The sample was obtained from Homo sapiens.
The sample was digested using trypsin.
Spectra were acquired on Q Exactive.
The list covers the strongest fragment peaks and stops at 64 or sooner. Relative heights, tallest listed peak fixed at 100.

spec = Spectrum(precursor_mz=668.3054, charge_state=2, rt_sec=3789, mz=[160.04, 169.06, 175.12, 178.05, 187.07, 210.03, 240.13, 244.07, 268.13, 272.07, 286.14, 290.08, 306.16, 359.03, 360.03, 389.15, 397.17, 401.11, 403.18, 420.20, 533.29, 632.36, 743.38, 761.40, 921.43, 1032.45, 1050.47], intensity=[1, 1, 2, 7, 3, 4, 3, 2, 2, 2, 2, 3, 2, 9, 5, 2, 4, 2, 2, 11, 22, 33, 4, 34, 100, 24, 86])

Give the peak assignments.
175.12 y1 +R, 306.16 y2 +M, 420.20 y3 +N, 533.29 y4 +I, 632.36 y5 +V, 761.40 y6 +E, 921.43 y7 +C[Carbamidomethyl], 1050.47 y8 +E, 187.07 b2 +EG, 286.14 b3 +V, 403.18 y3-NH3, 743.38 y6-H2O, 1032.45 y8-H2O, 169.06 b2-H2O, 268.13 b3-H2O, 397.17 b4-H2O, 272.07 int(EC[Carbamidomethyl]-H2O), 290.08 int(EC[Carbamidomethyl]), 389.15 int(VEC[Carbamidomethyl])

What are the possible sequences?
EGVEC[Carbamidomethyl]EVINMR
Confidence: 0.99

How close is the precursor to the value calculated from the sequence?
The calculated m/z equals 668.3052; accordingly, the error equals +0.3 ppm.

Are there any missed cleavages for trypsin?
There are none.